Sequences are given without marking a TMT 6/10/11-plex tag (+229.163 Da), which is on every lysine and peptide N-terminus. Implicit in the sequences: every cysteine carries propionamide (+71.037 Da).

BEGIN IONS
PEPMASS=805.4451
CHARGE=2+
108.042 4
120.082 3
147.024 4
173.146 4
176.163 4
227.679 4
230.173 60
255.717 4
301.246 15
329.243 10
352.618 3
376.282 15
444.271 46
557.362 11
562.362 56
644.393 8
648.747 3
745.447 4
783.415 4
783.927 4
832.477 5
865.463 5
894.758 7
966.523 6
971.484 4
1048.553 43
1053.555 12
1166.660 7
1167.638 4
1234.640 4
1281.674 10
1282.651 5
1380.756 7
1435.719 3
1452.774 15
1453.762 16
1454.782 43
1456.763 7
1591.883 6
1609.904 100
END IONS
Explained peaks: y(1) +K = 376.282 | y(2) +W = 562.362 | y(5) +STD = 865.463 | y(6) +T = 966.523 | y(7) +S = 1053.555 | y(8) +L = 1166.660 | y(9) +D = 1281.674 | b(1) +V = 329.243 | b(2) +D = 444.271 | b(3) +L = 557.362 | b(4) +S = 644.393 | b(5) +T = 745.447 | b(6) +S = 832.477 | b(8) +TD = 1048.553 | b(9) +W = 1234.640 | a(1) = 301.246 | prec = 1609.904 | tag ion = 230.173
Possible identities:
#1 VDLSTSTDWK	confident
Calculated monoisotopic mass: 1608.8765 Da
Error: -0.5 ppm
Bond coverage: 8 of 9
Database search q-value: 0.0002
Protein: ADP-ribose glycohydrolase MACROD1 (Macrod1, Q922B1)
Measured neutral mass: 1608.876 Da
Order not shown by the fragments: T7-D8

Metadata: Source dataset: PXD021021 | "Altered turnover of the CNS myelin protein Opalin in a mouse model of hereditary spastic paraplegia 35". This sample is of Mus musculus origin. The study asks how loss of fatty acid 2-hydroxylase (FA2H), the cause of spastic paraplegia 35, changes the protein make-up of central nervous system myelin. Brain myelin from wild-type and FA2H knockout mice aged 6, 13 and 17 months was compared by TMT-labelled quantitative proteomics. Recorded for this sample: material: brain myelin; mixed conditions: wild type and FA2H knockout at 6, 13 and 17 months. Enzyme used for proteolysis: trypsin. The peptides were measured on LTQ Orbitrap Velos. Note that fragments of known charge are reported as if singly charged.